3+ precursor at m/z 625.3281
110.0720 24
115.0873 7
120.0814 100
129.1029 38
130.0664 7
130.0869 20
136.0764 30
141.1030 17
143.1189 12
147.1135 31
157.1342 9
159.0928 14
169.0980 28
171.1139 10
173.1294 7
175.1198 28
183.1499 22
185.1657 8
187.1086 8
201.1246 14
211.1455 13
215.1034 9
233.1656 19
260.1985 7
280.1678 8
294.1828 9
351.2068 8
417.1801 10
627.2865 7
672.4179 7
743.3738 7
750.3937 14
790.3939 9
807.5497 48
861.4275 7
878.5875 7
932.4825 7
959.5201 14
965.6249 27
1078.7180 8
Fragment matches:
147.1135 y1
260.1985 y2
280.1678 y5²⁺
959.5201 y9
215.1034 b2
417.1801 b4
743.3738 b7
129.1029 y1-H2O
130.0869 y1-NH3
187.1086 a2
Match: VDMAVLNTAGTELNNAIK (probable)
Formula: C79H136N22O28S; Error: +0.5 ppm; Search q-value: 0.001; Measured neutral mass: 1872.962 Da

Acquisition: The digestion used trypsin. How were the ions fragmented? By HCD.